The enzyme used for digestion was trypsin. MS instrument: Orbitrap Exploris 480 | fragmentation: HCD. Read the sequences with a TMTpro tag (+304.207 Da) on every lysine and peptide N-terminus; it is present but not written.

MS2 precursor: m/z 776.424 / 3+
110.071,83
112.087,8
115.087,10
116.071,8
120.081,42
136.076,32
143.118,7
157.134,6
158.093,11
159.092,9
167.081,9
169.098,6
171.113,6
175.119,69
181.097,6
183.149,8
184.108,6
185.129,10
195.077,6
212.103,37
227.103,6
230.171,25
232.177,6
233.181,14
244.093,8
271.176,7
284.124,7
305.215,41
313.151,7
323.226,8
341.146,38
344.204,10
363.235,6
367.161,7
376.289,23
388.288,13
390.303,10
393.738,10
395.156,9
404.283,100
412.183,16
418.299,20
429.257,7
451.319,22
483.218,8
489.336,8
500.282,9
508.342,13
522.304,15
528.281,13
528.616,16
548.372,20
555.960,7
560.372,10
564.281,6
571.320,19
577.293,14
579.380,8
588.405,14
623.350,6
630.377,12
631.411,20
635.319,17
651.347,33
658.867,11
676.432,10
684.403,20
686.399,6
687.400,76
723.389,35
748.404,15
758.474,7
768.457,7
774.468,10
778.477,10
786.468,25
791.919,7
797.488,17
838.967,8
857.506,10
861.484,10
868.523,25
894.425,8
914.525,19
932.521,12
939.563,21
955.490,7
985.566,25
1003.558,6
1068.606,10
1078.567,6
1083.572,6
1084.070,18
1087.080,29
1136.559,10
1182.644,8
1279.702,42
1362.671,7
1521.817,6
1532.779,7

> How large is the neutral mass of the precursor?
Result 2326.250 Da; calc: (m/z − 1.00728) × 3.

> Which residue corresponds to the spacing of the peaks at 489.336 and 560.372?
Observed difference: 71.036. Matching residue: alanine (A). Residue mass: 71.037.

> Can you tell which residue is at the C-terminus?
Arginine, i.e. R.

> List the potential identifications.
LAAAFAVSRLEQDEYALR 99%

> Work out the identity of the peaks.
175.119 (y1) | 120.081 (imm(F)) | 305.215 (cleaved tag) | 651.347 (y5) | 136.076 (imm(Y)) | 418.299 (b1) | 631.411 (b4) | 522.304 (y4) | 158.093 (y1-NH3) | 778.477 (b5) | 1136.559 (y9) | 390.303 (a1) | 560.372 (b3) | 489.336 (b2) | 894.425 (y7) | 112.087 (imm(R-NH3)) | 838.967 (b13^2) | 955.490 (y17^2) | 271.176 (y2-NH3) | 1362.671 (y11-NH3) | 1532.779 (y13-NH3)

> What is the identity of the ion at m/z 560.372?
That's b3 at m/z 560.372, in other words the first 3 residues (LAA), charge 1+.

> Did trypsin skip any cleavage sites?
Count: 1. Location: after R9.